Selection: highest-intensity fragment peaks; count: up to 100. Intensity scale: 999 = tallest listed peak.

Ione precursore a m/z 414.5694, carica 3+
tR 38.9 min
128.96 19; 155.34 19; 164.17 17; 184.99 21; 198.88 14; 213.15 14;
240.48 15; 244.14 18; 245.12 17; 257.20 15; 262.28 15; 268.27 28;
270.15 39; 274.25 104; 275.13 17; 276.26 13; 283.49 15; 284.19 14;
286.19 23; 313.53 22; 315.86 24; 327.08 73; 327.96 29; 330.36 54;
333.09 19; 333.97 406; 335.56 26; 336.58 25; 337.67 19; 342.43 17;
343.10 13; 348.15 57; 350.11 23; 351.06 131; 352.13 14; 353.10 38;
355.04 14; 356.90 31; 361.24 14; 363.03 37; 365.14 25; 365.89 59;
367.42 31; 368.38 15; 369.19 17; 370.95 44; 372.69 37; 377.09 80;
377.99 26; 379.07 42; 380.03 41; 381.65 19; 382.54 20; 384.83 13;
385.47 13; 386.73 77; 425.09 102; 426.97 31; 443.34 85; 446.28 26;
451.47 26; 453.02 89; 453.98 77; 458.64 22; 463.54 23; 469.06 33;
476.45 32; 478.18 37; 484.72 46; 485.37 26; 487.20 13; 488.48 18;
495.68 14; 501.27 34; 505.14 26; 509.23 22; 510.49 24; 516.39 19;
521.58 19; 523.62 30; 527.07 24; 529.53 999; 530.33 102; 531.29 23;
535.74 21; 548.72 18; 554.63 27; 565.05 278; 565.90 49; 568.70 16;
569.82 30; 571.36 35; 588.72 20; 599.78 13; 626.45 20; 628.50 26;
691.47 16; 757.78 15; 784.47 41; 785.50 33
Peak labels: 274.25 y2, 529.53 y9^2+, 565.05 y10^2+, 184.99 b2
Best match: LAGVEQRVDVR (confidence 98%)
Modifications: none
Formula: C52H92N18O17
Share of listed intensity explained: 29%
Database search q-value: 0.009
Neutral mass: 1240.686 Da
Order taken from the database: G3-D9, V10-R11

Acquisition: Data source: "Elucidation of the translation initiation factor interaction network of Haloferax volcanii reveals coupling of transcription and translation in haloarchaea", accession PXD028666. This one is from Haloferax volcanii. The sample: material: cytoplasmic extract, nickel affinity eluate; extract: His6-tag co-affinity isolation, tryptic digest. The protease used was trypsin. Tandem mass spectra were obtained on LTQ Orbitrap Velos by means of CID fragmentation. The fragment scans are low resolution (about ±0.5 m/z).